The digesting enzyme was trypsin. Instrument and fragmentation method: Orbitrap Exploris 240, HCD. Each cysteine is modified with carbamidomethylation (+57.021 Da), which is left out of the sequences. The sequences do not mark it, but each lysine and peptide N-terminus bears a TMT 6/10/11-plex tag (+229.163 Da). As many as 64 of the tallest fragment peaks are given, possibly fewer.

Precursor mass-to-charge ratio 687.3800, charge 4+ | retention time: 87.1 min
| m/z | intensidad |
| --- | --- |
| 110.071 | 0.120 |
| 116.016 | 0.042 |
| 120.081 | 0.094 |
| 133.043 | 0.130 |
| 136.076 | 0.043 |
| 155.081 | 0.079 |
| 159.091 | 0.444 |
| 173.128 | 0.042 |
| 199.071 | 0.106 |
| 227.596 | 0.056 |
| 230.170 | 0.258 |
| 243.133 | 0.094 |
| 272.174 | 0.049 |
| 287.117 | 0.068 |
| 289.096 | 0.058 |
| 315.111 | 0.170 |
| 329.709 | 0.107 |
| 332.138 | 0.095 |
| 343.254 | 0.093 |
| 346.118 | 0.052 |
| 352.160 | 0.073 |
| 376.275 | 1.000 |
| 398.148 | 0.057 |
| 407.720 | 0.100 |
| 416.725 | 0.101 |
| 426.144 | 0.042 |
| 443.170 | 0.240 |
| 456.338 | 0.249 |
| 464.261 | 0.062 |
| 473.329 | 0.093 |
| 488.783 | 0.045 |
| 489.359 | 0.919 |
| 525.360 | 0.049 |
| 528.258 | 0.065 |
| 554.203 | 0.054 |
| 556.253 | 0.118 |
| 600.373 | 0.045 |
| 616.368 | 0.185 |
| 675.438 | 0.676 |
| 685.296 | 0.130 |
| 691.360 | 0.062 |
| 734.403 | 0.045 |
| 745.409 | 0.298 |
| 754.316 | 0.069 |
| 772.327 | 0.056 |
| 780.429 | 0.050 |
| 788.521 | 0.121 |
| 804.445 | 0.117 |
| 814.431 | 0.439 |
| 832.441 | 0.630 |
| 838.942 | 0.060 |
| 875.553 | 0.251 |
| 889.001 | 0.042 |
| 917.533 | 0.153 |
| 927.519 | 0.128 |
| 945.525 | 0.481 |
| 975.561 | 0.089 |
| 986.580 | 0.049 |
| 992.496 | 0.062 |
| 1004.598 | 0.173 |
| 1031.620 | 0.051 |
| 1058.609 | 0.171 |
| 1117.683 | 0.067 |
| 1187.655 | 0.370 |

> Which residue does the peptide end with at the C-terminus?
Lysine, i.e. K.

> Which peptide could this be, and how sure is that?
LLCESLLEPGCQLESLWIK (very strong)

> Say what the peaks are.
| m/z | ion |
|---|---|
| 133.043 | C(cam) immonium |
| 155.081 | internal-PG |
| 159.091 | W immonium |
| 230.170 | cleaved tag |
| 243.133 | internal-LE |
| 289.096 | internal-CQ |
| 315.111 | internal-PGC |
| 329.709 | y3-NH3^2 |
| 343.254 | b1 |
| 346.118 | internal-GCQ |
| 376.275 | y1 |
| 443.170 | internal-PGCQ |
| 456.338 | b2 |
| 489.359 | y2 |
| 556.253 | internal-PGCQL |
| 616.368 | b3 |
| 675.438 | y3 |
| 685.296 | internal-PGCQLE |
| 745.409 | b4 |
| 780.429 | y11^2 |
| 788.521 | y4 |
| 804.445 | a5 |
| 814.431 | b5-H2O |
| 832.441 | b5 |
| 875.553 | y5 |
| 917.533 | a6 |
| 927.519 | b6-H2O |
| 945.525 | b6 |
| 986.580 | y6-H2O |
| 1004.598 | y6 |
| 1058.609 | b7 |
| 1117.683 | y7 |
| 1187.655 | b8 |

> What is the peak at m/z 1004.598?
What appears at m/z 1004.598 is y6, namely the last 6 residues (ESLWIK), charge 1+.

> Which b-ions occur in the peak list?
b1, b2, b3, b4, b5, b6, b7 and b8.

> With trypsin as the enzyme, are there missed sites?
No missed sites.

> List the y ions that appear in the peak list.
y1, y2, y3, y4, y5, y6, y7 and y11.